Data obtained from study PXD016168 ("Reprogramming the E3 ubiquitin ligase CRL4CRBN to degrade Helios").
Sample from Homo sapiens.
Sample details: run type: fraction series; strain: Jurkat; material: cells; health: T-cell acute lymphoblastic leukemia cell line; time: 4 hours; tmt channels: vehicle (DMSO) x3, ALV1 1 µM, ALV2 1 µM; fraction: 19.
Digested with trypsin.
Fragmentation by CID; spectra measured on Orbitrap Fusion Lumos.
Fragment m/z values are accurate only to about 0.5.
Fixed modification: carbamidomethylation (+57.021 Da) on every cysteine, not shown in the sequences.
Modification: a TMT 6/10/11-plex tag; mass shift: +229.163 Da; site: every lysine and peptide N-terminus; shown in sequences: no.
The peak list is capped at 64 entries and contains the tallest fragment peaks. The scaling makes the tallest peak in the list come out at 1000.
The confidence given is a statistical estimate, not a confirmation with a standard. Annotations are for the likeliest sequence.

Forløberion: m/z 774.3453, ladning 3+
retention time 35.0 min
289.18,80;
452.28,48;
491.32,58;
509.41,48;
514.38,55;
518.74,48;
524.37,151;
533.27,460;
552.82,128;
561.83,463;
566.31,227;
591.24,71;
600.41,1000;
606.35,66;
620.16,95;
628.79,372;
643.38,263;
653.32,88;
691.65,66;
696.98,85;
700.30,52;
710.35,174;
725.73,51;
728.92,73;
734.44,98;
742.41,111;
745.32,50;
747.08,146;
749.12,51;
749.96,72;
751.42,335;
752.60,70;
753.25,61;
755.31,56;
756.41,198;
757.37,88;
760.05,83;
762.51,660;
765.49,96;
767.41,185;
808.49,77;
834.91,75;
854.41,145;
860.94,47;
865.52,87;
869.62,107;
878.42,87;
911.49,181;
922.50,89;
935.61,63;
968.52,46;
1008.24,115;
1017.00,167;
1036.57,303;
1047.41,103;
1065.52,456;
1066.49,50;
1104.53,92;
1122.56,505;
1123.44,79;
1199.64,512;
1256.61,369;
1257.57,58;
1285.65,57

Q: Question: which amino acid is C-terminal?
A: R, that is, arginine.

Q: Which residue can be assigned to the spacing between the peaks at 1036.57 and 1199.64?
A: Spacing 163.07 -> tyrosine (Y), residue mass 163.06.

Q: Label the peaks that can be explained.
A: 289.18 y3, 452.28 y4, 509.41 y5, 566.31 y6, 653.32 y7, 710.35 y8, 767.41 y9, 854.41 y10, 911.49 y11, 968.52 y12, 1065.52 y13, 533.27 y13^2, 1122.56 y14, 561.83 y14^2, 1285.65 y15, 643.38 y15^2, 700.30 y16^2, 728.92 y17^2, 751.42 b5, 808.49 b6, 865.52 b7, 922.50 b8, 1036.57 b9, 1199.64 b10, 600.41 b10^2, 1256.61 b11, 628.79 b11^2, 734.44 b14^2, 834.91 b17^2, 878.42 b18^2, 1017.00 b21^2, 524.37 y13-H2O^2, 1104.53 y14-H2O, 552.82 y14-H2O^2, 696.98 b13-H2O^2, 869.62 b18-H2O^2, 1008.24 b21-H2O^2, 752.60 b5 iso1, 1066.49 y13 iso1, 1123.44 y14 iso1, 1257.57 b11 iso1

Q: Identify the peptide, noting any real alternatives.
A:
1. M(ox)GGPYGGGNYGPGGSGGSGGYGGR - almost certain

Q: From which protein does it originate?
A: Heterogeneous nuclear ribonucleoproteins A2/B1 (HNRNPA2B1, P22626), residues 327 to 350.

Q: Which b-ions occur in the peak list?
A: b5, b6, b7, b8, b9, b10, b11, b14, b17, b18 and b21.

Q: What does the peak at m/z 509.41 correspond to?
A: The peak at m/z 509.41 is the ion y5, which here means the last 5 residues (GYGGR), charge 1+.